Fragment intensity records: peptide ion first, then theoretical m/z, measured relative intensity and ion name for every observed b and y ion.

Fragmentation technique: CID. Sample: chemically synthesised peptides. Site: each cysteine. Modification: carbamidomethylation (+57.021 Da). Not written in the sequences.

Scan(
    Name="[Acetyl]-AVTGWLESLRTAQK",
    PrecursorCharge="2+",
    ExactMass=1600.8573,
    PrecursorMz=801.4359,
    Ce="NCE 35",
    peaks=[(275.171, 2, "y2"), (314.171, 6, "b3"), (346.208, 5, "y3"), (371.193, 34, "b4"), (447.256, 15, "y4"), (466.762, 1, "y8^2"), (523.304, 10, "y9^2"), (557.272, 49, "b5"), (578.311, 3, "b10^2"), (603.357, 39, "y5"), (616.343, 21, "y10^2"), (628.835, 2, "b11^2"), (644.854, 39, "y11^2"), (670.356, 21, "b6"), (695.378, 78, "y12^2"), (716.441, 23, "y6"), (728.383, 2, "b13^2"), (744.912, 34, "y13^2"), (803.473, 2, "y7"), (886.430, 2, "b8"), (932.516, 100, "y8"), (1045.600, 90, "y9"), (1155.616, 27, "b10"), (1231.679, 19, "y10"), (1256.663, 9, "b11"), (1288.701, 29, "y11"), (1327.700, 34, "b12"), (1389.749, 12, "y12"), (1455.759, 31, "b13")]
)

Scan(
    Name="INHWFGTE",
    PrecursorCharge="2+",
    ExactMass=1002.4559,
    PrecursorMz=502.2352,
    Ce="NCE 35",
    peaks=[(148.060, 15, "y1"), (228.134, 7, "b2"), (249.108, 18, "y2"), (276.140, 7, "b4^2"), (306.130, 20, "y3"), (349.674, 7, "b5^2"), (365.193, 13, "b3"), (378.185, 14, "b6^2"), (428.709, 58, "b7^2"), (445.693, 24, "y7^2"), (453.198, 41, "y4"), (551.273, 35, "b4"), (639.277, 48, "y5"), (698.341, 84, "b5"), (755.362, 50, "b6"), (776.336, 10, "y6"), (856.410, 100, "b7"), (890.379, 14, "y7")]
)

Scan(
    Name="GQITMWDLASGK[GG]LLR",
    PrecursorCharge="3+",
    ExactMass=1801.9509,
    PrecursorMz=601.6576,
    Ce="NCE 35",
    peaks=[(186.087, 13, "b2"), (201.147, 1, "y3^2"), (288.203, 3, "y2"), (299.171, 10, "b3"), (322.216, 1, "y4^2"), (350.727, 3, "y5^2"), (394.243, 9, "y6^2"), (400.219, 4, "b4"), (401.287, 4, "y3"), (429.761, 4, "y7^2"), (486.303, 5, "y8^2"), (531.260, 4, "b5"), (543.817, 6, "y9^2"), (636.857, 33, "y10^2"), (643.425, 1, "y4"), (700.446, 5, "y5"), (701.843, 2, "b12^2"), (702.377, 17, "y11^2"), (752.901, 100, "y12^2"), (758.385, 2, "b13^2"), (787.478, 6, "y6"), (809.443, 85, "y13^2"), (814.927, 2, "b14^2"), (832.366, 1, "b7"), (858.516, 3, "y7"), (1016.487, 2, "b9")]
)

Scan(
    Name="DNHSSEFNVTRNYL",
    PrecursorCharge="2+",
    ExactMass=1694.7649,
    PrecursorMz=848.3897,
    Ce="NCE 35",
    peaks=[(367.136, 8, "b3"), (409.208, 3, "y3"), (454.168, 8, "b4"), (541.200, 3, "b5"), (565.309, 15, "y4"), (566.239, 2, "b10^2"), (644.289, 12, "b11^2"), (665.325, 1, "y11^2"), (666.357, 32, "y5"), (670.243, 9, "b6"), (701.311, 46, "b12^2"), (733.855, 50, "y12^2"), (765.425, 20, "y6"), (782.842, 100, "b13^2"), (790.876, 43, "y13^2"), (817.311, 12, "b7"), (879.468, 21, "y7"), (931.354, 8, "b8"), (1026.537, 28, "y8"), (1030.422, 19, "b9"), (1131.470, 6, "b10"), (1155.579, 12, "y9"), (1242.611, 29, "y10"), (1287.571, 8, "b11"), (1329.643, 34, "y11")]
)